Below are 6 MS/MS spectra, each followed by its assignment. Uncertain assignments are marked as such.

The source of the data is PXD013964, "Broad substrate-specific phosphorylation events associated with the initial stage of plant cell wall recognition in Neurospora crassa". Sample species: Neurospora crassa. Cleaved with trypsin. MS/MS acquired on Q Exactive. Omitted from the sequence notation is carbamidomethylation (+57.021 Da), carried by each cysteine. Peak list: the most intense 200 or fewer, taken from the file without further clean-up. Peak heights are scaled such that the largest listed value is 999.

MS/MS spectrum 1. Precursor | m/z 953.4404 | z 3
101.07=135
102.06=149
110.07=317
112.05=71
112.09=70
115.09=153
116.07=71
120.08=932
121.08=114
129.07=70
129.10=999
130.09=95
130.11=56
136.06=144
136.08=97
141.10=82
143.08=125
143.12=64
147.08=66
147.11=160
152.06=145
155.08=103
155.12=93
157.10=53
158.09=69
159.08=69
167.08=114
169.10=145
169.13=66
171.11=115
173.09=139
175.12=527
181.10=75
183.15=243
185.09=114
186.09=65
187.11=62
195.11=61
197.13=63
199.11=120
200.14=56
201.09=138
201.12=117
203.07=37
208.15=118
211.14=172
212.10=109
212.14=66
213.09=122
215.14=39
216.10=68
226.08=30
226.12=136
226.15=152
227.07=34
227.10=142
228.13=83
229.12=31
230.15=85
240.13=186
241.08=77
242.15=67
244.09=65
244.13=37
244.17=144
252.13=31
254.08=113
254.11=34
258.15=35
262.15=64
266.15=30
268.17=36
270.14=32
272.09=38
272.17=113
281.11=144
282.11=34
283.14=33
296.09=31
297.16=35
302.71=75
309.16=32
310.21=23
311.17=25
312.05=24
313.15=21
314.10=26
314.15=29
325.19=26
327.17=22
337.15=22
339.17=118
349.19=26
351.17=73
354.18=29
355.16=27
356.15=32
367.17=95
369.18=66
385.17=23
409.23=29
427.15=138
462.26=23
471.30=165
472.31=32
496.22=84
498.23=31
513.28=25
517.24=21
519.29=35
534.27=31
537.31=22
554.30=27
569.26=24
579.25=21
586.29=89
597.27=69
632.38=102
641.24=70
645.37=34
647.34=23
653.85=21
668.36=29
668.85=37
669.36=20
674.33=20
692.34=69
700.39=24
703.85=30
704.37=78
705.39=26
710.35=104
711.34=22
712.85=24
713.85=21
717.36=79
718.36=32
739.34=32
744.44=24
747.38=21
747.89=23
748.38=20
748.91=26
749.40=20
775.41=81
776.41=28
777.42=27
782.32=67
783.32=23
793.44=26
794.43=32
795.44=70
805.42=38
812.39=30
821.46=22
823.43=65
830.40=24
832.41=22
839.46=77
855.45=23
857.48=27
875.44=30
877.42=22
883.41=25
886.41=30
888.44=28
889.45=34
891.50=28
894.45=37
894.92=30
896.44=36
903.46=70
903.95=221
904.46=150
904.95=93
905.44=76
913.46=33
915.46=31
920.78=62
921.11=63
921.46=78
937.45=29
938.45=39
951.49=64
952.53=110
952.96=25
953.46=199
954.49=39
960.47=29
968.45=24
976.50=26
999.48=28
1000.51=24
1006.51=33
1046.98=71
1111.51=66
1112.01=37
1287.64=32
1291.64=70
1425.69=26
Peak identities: y1 (175.12), y4 (471.30), y6 (739.34), y8 (937.45), b2 (173.09), b4 (367.17), b5 (496.22), b6 (597.27), b7 (710.35), b8 (823.43), b9 (894.45), b10 (951.49), y1-NH3 (158.09), y8-H3PO4 (839.46), y13-H3PO4 2+ (717.36), y18-H3PO4 2+ (968.45), b2-H2O (155.08), b3-H2O (212.10), b6-H2O (579.25), b7-H2O (692.34), b8-H2O (805.42), a8 (795.44), imm Q (101.07), imm E (102.06), imm H (110.07), imm R-NH3 (112.09), y4 M+1 (472.31), y8 M+1 (938.45)
Top hit: TAGHETLIAGMQDKPSTT(+79.97)PTTS(+79.97)PAKR selected as M+2 (confidence 20%); TAGHETLIAGMQDKPS(+79.97)TT(+79.97)PTTSPAKR selected as M+2 (confidence 10%); TAGHETLIAGMQDKPS(+79.97)TTPTTS(+79.97)PAKR selected as M+2 (confidence 10%); TAGHETLIAGMQDKPST(+79.97)TPTTS(+79.97)PAKR selected as M+2 (confidence 10%)
Localization is not certain.

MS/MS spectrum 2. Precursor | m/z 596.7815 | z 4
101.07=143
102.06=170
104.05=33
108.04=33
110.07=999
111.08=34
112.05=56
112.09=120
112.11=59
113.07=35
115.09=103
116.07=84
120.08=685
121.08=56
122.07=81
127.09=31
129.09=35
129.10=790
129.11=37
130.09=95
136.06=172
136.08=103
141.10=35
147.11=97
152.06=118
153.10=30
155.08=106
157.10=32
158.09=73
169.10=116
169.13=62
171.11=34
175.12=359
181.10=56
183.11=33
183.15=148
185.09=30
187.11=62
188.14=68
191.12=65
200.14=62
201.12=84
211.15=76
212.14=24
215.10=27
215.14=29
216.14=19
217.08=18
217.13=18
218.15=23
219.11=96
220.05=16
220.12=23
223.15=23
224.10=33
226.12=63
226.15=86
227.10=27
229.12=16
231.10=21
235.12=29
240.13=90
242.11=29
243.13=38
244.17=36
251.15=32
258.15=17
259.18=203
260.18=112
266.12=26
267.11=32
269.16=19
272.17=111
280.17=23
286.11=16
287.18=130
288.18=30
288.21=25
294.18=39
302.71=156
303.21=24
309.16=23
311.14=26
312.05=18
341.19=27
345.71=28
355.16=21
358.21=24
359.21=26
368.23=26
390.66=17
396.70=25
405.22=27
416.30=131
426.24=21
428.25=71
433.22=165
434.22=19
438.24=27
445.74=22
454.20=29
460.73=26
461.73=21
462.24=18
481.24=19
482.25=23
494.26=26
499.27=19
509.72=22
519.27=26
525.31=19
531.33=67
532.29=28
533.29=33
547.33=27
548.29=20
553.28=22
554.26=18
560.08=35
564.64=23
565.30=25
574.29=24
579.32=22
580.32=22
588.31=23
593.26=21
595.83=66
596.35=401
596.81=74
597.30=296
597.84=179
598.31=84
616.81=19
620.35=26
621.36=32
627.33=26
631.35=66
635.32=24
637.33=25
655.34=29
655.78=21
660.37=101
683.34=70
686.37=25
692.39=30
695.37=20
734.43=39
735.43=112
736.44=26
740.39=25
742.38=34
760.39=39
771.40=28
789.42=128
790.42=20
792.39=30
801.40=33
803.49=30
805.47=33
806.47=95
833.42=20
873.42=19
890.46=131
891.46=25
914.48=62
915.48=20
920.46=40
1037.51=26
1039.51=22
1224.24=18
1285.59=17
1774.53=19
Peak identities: y1 (175.12), y2 (288.21), y3 (416.30), y4 (531.33), y5 (660.37), y6 (789.42), y7 (890.46), y7 2+ (445.74), y8 2+ (519.27), y12 2+ (683.34), b2 (200.14), b3 (287.18), b5 2+ (258.15), b9 2+ (509.72), y1-NH3 (158.09), y6-H2O (771.40), y7-NH3 (873.42), b2-NH3 (183.11), b3-H2O (269.16), b7-H3PO4 (655.34), b8-H3PO4 (792.39), b8-H3PO4 2+ (396.70), b9-H3PO4 (920.46), b9-H3PO4 2+ (460.73), a3 (259.18), internal-PGS-H2O (224.10), internal-PGS (242.11), internal-AHQP (434.22), imm Q (101.07), imm E (102.06), imm H (110.07), imm R-NH3 (112.09), imm F (120.08), imm R (129.11), imm H M+1 (111.08), imm F M+1 (121.08), y6 M+1 (790.42)
Top hit: KASDIS(+79.97)AHQPGSSFTEEDKLR selected as M+1 (confidence 70%); KAS(+79.97)DISAHQPGSSFTEEDKLR selected as M+1 (confidence 25%)
Localization is not certain.

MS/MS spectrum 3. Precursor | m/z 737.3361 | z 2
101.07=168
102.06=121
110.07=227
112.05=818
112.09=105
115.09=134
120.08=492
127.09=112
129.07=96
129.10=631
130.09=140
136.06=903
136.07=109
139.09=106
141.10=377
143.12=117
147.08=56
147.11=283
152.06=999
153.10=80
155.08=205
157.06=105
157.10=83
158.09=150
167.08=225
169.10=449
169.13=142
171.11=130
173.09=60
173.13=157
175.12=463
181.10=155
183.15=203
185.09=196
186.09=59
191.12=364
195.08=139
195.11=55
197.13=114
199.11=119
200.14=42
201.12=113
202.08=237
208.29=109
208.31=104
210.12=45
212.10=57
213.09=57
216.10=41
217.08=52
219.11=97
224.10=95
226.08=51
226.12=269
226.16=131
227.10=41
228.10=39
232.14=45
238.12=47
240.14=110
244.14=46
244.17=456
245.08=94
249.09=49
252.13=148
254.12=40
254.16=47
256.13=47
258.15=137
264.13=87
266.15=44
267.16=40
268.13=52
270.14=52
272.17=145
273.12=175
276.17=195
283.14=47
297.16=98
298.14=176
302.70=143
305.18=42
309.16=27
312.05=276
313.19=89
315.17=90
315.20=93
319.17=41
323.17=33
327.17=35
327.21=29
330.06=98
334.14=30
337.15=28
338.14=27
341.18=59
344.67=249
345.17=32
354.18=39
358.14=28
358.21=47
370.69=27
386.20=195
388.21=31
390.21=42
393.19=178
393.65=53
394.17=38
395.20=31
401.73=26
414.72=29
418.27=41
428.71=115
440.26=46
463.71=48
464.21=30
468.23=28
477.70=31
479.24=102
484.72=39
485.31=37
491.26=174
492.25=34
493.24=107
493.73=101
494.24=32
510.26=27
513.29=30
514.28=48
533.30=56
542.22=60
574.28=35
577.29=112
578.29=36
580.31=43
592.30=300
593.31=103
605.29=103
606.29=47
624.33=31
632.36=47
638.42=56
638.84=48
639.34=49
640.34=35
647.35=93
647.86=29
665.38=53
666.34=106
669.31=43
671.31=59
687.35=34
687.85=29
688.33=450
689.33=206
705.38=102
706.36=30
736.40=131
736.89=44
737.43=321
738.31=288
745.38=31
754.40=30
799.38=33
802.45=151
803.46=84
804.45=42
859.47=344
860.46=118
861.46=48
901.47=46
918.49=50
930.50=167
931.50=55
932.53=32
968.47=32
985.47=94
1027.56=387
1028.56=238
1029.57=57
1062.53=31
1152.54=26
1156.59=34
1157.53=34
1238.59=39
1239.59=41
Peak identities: -
Top hit: not identified

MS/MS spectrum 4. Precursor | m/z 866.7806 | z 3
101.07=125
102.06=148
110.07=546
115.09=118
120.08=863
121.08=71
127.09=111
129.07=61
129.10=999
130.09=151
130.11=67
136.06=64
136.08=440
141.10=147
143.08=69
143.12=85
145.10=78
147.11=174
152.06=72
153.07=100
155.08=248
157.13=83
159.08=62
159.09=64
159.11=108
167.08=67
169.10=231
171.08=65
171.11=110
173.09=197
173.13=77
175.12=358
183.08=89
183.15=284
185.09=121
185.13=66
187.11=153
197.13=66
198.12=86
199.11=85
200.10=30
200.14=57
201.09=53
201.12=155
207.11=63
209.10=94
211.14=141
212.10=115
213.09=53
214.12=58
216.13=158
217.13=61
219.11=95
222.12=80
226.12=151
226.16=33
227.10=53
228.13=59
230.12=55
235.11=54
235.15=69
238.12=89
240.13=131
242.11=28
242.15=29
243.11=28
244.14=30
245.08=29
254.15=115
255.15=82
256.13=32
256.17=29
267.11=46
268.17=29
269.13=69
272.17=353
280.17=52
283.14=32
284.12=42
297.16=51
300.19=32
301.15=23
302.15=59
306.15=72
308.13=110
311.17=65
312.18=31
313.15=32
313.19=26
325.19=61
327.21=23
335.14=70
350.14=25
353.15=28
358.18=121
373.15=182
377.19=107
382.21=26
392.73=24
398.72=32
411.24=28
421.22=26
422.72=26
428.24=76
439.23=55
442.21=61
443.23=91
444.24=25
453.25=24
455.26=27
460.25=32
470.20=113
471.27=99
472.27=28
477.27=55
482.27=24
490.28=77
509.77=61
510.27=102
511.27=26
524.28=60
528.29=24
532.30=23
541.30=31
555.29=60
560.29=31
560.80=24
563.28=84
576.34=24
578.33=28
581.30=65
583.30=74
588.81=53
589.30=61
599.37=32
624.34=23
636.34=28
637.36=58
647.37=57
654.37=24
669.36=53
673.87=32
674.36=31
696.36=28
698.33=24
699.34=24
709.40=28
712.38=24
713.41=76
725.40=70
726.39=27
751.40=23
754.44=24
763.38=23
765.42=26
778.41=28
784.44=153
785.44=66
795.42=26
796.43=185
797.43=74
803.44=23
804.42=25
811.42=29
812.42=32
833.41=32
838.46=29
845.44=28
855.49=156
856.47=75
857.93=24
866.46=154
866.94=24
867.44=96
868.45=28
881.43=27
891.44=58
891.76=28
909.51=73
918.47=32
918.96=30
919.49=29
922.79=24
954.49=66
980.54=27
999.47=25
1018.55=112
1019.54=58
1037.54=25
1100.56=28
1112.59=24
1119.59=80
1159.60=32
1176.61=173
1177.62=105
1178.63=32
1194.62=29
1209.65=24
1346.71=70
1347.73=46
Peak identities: y1 (175.12), b2 (216.13), b5 2+ (214.12), b8 (654.37), b9 (725.40), b10 (796.43), b10 2+ (398.72), b11 (909.51), b11 2+ (455.26), b12 (980.54), b13 2+ (541.30), b15 (1209.65), y2-H3PO4 (244.14), y3-H3PO4 (358.18), y4-H3PO4 (471.27), y5-H3PO4 (599.37), y6-H3PO4 (713.41), y7-H3PO4 (784.44), y7-H3PO4 2+ (392.73), y8-H3PO4 (855.49), y8-H3PO4 2+ (428.24), y9-H3PO4 (1018.55), y9-H3PO4 2+ (509.77), y10-H3PO4 (1119.59), y10-H3PO4 2+ (560.29), y11-H3PO4 (1176.61), y11-H3PO4 2+ (588.81), y13-H3PO4 (1346.71), y13-H3PO4 2+ (673.87), y16-H3PO4 2+ (795.42), y20-H2O 2+ (1019.54), b2-H2O (198.12), b2-NH3 (199.11), b3-H2O (255.15), b3-NH3 (256.13), b8-H2O (636.34), b10-H2O (778.41), b12-NH3 2+ (482.27), b13-H2O 2+ (532.30), internal-GPG (212.10), internal-GGL (228.13), internal-TAG (230.12), internal-GLA (242.15), internal-LAA (256.17), internal-GPGG (269.13), internal-ATAG (301.15), internal-GLAA (313.19), internal-PGGGL (382.21), internal-PGGGLA (453.25), imm Y (136.08), y4-H3PO4 M+1 (472.27), y9-H3PO4 2+ M+1 (510.27), y13-H3PO4 2+ M+1 (674.36), b9 M+1 (726.39), y7-H3PO4 M+1 (785.44), b10 M+1 (797.43), y11-H3PO4 M+1 (1177.62)
Top hit: SKGPGGGLAAIATAGLGTYAANKLNS(+79.97)R selected as M+2 (confidence 95%)

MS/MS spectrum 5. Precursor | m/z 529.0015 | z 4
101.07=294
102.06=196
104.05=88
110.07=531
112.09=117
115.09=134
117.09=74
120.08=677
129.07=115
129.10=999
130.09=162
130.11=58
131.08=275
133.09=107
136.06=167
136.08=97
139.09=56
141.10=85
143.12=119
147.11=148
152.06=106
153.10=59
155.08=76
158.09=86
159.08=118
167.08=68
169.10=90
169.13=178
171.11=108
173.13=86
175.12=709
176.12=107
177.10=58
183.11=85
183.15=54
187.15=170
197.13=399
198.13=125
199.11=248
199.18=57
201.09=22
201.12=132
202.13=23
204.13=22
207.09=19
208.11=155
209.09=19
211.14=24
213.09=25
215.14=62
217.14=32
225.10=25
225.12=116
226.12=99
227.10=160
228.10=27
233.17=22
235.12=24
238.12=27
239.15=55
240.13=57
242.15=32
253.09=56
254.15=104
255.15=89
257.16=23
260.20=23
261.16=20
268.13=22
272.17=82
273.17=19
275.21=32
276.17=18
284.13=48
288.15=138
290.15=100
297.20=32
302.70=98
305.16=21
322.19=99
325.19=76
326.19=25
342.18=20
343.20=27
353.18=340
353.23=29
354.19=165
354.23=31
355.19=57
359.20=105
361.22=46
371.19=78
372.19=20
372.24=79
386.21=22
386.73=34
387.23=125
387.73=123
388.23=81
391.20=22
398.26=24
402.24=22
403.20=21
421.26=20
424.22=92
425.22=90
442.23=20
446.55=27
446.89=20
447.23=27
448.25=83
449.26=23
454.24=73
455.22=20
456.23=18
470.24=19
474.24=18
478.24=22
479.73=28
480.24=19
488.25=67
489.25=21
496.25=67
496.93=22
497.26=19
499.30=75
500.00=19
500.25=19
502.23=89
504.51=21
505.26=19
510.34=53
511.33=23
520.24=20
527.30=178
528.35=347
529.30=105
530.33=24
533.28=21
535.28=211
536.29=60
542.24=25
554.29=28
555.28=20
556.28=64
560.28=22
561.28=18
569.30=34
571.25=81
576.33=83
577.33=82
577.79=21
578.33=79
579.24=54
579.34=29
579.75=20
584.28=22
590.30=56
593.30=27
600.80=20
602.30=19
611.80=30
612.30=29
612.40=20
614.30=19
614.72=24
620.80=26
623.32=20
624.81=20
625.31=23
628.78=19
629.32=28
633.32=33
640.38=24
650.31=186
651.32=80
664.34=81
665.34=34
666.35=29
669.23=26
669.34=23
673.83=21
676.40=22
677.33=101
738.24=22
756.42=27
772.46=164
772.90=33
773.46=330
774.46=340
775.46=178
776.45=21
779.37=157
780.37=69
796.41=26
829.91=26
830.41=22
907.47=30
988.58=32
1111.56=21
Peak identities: y1 (175.12), y3 (361.22), y4 (448.25), y5 (535.28), y6 (650.31), y14 2+ (772.90), y15 2+ (829.91), b2 (159.08), y1-NH3 (158.09), y2-NH3 (257.16), b3-H3PO4 (228.10), b5-H3PO4 (470.24), b9-H3PO4 2+ (456.23), b12-H3PO4 2+ (633.32), a2 (131.08), imm E (102.06), imm R-NH3 (112.09), y1 M+1 (176.12), y4 M+1 (449.26), y5 M+1 (536.29), y6 M+1 (651.32)
Top hit: SAS(+79.97)KNGNNRPEKVDSSSVR selected as M+1 (confidence 80%); S(+79.97)ASKNGNNRPEKVDSSSVR selected as M+1 (confidence 10%)
Localization is not certain.

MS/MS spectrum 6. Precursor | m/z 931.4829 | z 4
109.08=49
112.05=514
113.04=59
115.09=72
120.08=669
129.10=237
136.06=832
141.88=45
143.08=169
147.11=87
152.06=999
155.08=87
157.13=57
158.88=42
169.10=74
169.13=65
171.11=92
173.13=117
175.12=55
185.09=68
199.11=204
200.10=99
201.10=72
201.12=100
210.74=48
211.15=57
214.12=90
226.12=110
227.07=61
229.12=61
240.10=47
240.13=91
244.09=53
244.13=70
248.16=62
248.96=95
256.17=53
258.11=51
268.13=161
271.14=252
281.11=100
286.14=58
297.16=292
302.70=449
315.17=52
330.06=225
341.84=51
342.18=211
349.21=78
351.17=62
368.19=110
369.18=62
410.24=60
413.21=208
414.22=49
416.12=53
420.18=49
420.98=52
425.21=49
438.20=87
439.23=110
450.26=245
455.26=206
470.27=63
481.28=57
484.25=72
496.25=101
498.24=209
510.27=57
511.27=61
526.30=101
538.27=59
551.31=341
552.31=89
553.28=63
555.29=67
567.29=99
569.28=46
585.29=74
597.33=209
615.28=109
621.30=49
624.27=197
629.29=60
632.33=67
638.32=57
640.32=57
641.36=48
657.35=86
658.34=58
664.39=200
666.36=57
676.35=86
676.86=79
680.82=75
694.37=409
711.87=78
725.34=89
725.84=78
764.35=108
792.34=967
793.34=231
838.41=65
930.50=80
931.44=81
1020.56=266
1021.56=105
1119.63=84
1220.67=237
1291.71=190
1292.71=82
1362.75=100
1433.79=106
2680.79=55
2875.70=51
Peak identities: y1 (147.11), y2 (248.16), y3 (349.21), y4 (450.26), y5 (551.31), y6 (664.39), y9 (1020.56), y10 (1119.63), y11 (1220.67), y12 (1291.71), y13 (1362.75), y14 (1433.79), b3 (315.17), b8 (792.34), b15 2+ (725.34), y1-H2O (129.10), b6-H3PO4 (498.24), b8-H3PO4 (694.37), b13-H2O 2+ (624.27), b14-H2O 2+ (680.82), b15-H3PO4 2+ (676.35), b16-H3PO4 2+ (711.87), a8 (764.35), internal-AAG (200.10), internal-AAA (214.12), internal-AAT-H2O (226.12), internal-AAT (244.13), internal-IAA (256.17), internal-PTS-H2O (268.13), internal-AAAG (271.14), internal-PTS (286.14), y5 M+1 (552.31), b15 2+ M+1 (725.84), b8 M+1 (793.34), y9 M+1 (1021.56), y12 M+1 (1292.71)
Top hit: RSAGGS(+79.97)PVPTSTSIAAATAAAGAAALAAATVNELLTTTTK selected as M+1 (confidence 85%)